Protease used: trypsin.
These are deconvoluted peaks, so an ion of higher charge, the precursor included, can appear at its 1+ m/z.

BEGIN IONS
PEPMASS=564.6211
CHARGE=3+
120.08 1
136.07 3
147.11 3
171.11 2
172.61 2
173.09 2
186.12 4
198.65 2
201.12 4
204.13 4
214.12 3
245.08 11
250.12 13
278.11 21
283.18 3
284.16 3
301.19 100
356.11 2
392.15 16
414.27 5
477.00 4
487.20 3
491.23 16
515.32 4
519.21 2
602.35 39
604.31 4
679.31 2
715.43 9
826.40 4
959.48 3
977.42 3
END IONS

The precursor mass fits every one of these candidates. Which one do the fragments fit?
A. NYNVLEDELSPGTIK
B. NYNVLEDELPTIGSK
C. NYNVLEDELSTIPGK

NYNVLEDELSTIPGK, choice C.

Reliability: secure
What each peak is:
147.11,y1
204.13,y2
301.19,y3
414.27,y4
515.32,y5
602.35,y6
715.43,y7
278.11,b2
392.15,b3
491.23,b4
604.31,b5
977.42,b8
186.12,y2-H2O
283.18,y3-H2O
284.16,y3-NH3
250.12,a2
201.12,LS internal
214.12,NV internal
245.08,ED internal
487.20,LEDE internal
136.07,Imm-Y